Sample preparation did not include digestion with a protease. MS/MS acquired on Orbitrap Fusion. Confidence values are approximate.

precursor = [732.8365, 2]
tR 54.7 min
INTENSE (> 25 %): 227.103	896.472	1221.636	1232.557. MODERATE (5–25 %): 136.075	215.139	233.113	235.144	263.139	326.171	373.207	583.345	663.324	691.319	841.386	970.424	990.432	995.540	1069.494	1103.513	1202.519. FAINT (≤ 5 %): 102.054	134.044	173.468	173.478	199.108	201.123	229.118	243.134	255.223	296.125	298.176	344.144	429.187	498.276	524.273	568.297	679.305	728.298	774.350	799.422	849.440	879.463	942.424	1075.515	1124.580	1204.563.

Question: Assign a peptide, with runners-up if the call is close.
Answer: YVSGFHPSDIEVD - confident

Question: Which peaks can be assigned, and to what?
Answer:
102.054	imm(E)
134.044	y1
136.075	imm(Y)
233.113	y2
235.144	a2
263.139	b2
344.144	y3-H2O
429.187	int SGFH
663.324	a6
691.319	b6
774.350	y7
990.432	b9
1075.515	a10
1103.513	b10
1204.563	a11
1232.557	b11

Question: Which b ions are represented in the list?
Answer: b2, b6, b9, b10 and b11.